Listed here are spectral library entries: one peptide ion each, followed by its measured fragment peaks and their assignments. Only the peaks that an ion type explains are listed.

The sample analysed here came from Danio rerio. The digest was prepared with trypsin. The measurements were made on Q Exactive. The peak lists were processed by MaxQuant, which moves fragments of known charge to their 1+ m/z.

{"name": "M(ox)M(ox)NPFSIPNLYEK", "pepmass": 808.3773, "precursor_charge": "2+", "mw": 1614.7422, "data": [[102.055,6,"immonium E"],[120.081,53,"immonium F"],[129.102,20,"y_1-H2O"],[130.086,11,"y_1-NH3"],[136.076,23,"immonium Y"],[147.113,18,"y_1"],[212.103,16,"internal-NP"],[217.133,5,"internal-PF-CO"],[231.079,15,"b_2-CH4SO"],[245.128,4,"internal-PF"],[258.146,6,"y_2-H2O"],[276.158,6,"y_2"],[295.078,45,"b_2"],[314.150,7,"internal-PFS-H2O"],[325.187,15,"internal-IPN"],[332.160,7,"internal-PFS"],[345.122,27,"b_3-CH4SO"],[409.121,20,"b_3"],[439.220,11,"y_3"],[488.249,7,"internal-PNLY"],[617.289,8,"internal-PNLYE"],[653.243,4,"b_5"],[746.375,6,"y_6-NH3"],[763.396,100,"y_6"],[876.475,8,"y_7"],[963.511,19,"y_8"],[1110.572,9,"y_9"],[1207.632,61,"y_10"]]}
ID confidence: 0.99

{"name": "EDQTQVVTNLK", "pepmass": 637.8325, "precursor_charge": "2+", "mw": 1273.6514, "data": [[101.071,73,"immonium Q"],[102.055,32,"a_1"],[129.102,64,"y_1-H2O"],[130.086,24,"y_1-NH3"],[147.113,91,"y_1"],[173.128,17,"internal-VT-CO"],[183.113,15,"internal-VT-H2O"],[201.123,11,"internal-VT"],[212.103,18,"internal-QT-H2O"],[216.098,23,"internal-TN"],[217.082,12,"a_2"],[227.066,25,"b_2-H2O"],[228.134,12,"internal-QV"],[230.114,22,"internal-QT"],[244.093,35,"internal-DQ"],[245.076,11,"b_2"],[260.196,29,"y_2"],[329.181,12,"internal-TQV"],[355.121,30,"b_3-H2O"],[374.239,24,"y_3"],[428.246,11,"internal-TQVV"],[456.172,21,"b_4-H2O"],[458.257,10,"y_4-NH3"],[475.286,84,"y_4"],[506.790,12,"y_9-H2O++"],[574.356,100,"y_5"],[673.422,95,"y_6"],[683.304,11,"b_6-H2O"],[784.452,31,"y_7-NH3"],[801.480,50,"y_7"]]}
ID confidence: 0.99

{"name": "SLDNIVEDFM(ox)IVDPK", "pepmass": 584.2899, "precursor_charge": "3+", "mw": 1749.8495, "data": [[102.055,14,"immonium E"],[120.081,70,"immonium F"],[129.102,36,"y_1-H2O"],[130.086,10,"y_1-NH3"],[147.113,24,"y_1"],[173.128,55,"a_2"],[201.123,29,"b_2"],[226.155,10,"y_2-H2O"],[244.165,100,"y_2"],[316.148,4,"b_3"],[343.160,11,"internal-LDN"],[359.192,15,"y_3"],[413.167,4,"b_4-NH3"],[430.191,10,"b_4"],[458.260,8,"y_4"],[475.221,5,"internal-M(ox)IVD"],[526.251,5,"b_5-NH3"],[543.277,11,"b_5"],[571.345,12,"y_5"],[718.380,4,"y_6"]]}
ID confidence: 0.99